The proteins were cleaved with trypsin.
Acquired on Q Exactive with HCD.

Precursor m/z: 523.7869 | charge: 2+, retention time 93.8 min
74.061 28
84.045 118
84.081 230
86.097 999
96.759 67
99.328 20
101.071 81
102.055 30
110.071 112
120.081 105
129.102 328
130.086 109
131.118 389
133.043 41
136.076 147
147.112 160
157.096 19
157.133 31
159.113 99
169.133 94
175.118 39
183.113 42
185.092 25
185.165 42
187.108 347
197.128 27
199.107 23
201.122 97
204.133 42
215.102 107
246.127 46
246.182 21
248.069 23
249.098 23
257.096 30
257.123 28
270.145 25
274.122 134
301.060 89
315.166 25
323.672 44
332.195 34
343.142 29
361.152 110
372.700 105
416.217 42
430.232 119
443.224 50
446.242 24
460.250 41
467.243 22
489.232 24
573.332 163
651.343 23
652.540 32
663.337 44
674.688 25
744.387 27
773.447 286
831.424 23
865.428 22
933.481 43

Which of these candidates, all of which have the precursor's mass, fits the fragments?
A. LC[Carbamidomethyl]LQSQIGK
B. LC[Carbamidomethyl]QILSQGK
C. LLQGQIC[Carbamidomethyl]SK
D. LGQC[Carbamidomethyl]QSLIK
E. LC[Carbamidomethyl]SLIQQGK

Answer: E
The b and y ion matches total 6 for A, 7 for B, 3 for C, 3 for D and 10 for E.

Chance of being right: 0.99
Explained peaks:
84.05,Imm-Q-NH3
84.08,Imm-K-NH3
86.10,Imm-L/I
101.07,Imm-Q
129.10,y1-H2O
130.09,y1-NH3
133.04,Imm-C(cam)
147.11,y1
183.11,SL-H2O internal
187.11,y2-NH3
201.12,SL internal
204.13,y2
246.13,a2
248.07,C[Carbamidomethyl]S internal
257.12,QQ internal
274.12,b2
315.17,y3-NH3
332.20,y3
343.14,b3-H2O
361.15,b3
443.22,y4-NH3
460.25,y4
467.24,y8++
573.33,y5
773.45,y7
933.48,y8